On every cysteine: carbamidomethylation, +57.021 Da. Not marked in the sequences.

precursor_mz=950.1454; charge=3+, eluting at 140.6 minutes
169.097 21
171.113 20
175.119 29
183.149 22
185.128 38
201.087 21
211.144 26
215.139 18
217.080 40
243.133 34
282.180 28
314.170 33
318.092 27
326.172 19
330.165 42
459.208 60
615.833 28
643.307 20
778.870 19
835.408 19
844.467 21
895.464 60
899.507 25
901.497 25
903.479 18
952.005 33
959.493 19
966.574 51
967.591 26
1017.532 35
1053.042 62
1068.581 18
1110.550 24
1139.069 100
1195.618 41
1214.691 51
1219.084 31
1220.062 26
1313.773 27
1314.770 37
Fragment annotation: 175.119 -> y1 | 903.479 -> y7 | 615.833 -> y10 2+ | 895.464 -> y15 2+ | 952.005 -> y16 2+ | 1017.532 -> y17 2+ | 1053.042 -> y18 2+ | 1110.550 -> y19 2+ | 1139.069 -> y20 2+ | 1195.618 -> y21 2+ | 217.080 -> b2 | 330.165 -> b3 | 459.208 -> b4 | 169.097 -> internal PA | 171.113 -> internal IG | 183.149 -> internal IP-CO | 185.128 -> internal AI | 211.144 -> internal IP | 215.139 -> internal IE-CO | 243.133 -> internal IE | 282.180 -> internal IPA
Top hit: TDIEIGDAMIPAIYDLVDRTPLCTR
Certainty: very strong
Could also be: nothing close
Modifications: only the fixed ones | Chemical formula: C123H202N32O41S2 | Monoisotopic mass: 2847.4147 Da | Error: -0.1 ppm | Protein: UDP-3-O-acyl-N-acetylglucosamine deacetylase (lpxC, Q5LU53) | Location: 40-64 | Protein's organism: Ruegeria pomeroyi | Order taken from the database: T1-D2, P11-D15, L16-D18, R19-T24

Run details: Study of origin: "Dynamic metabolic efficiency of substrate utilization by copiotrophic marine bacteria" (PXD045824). The study covers Alteromonas macleodii and Ruegeria pomeroyi DSS-3. The sample: strain: DSS-3; material: cells; medium: glucose + acetate. Protein digestion was performed with trypsin. Instrument for these spectra: Orbitrap Fusion.